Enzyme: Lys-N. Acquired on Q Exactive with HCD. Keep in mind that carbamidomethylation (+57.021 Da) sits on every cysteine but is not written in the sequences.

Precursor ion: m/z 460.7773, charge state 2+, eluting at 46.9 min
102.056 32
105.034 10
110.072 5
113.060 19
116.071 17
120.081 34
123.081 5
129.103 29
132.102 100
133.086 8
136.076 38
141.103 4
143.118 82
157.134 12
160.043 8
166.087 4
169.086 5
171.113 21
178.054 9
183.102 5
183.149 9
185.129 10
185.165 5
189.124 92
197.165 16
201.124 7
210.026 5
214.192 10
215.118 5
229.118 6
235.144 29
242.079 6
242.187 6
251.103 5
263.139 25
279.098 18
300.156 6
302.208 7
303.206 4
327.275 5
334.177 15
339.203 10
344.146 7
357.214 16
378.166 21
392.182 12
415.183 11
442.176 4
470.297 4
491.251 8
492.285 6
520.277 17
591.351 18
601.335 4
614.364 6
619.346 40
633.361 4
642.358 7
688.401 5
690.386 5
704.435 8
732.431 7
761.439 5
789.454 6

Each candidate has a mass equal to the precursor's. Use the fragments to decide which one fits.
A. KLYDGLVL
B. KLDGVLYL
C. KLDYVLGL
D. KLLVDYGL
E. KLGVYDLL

C - KLDYVLGL.

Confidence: 99%
Peak annotations:
mz,ion
132.102,y1
136.076,imm Y
171.113,y2-H2O
189.124,y2
214.192,a2
242.187,b2
302.208,y3
339.203,b3-H2O
357.214,b3
378.166,internal DYV
392.182,internal LDY
491.251,internal LDYV
492.285,a4
520.277,b4
591.351,a5
601.335,b5-H2O
619.346,b5
704.435,a6
732.431,b6
789.454,b7